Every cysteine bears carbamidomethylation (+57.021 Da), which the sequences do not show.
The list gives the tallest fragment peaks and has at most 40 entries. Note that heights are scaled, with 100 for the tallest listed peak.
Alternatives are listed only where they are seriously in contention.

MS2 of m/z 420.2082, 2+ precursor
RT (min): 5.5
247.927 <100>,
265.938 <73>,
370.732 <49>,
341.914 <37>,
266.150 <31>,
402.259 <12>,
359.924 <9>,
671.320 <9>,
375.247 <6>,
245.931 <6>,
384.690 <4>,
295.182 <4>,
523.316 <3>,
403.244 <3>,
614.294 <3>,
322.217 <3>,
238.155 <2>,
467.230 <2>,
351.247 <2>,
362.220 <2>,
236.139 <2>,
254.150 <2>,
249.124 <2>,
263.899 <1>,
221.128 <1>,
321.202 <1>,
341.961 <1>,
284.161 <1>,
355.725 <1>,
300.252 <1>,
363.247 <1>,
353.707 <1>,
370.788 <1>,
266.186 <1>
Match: APGFGDNR(+6.02)
Assignment confidence: 85%
PTMs: a heavy SILAC label on R8
Calculated mass: 838.4029 Da
Intensity explained: 6%
Cleavages seen: 5 of 7
Protein: 60 kDa heat shock protein, mitochondrial (HSPD1, P10809)
Protein's organism: Homo sapiens
Residues whose order the peaks leave open: G5-D6, N7-R8
Assignments:
ion	m/z
y2	295.18
y4	467.23
y5	614.29
y6	671.32
y7++	384.69

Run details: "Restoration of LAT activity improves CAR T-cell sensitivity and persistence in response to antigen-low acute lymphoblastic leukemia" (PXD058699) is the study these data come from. Derived from Homo sapiens. Sample conditions: strain: Jurkat (CD22BBz CAR clone) co-incubated with NALM6; material: cells; time: 15 min co-incubation; extract: phosphopeptides (TiO2 and Fe-NTA enrichment); fraction: high pH fraction 5. Proteolysis: trypsin. Acquisition: HCD on Q Exactive HF-X.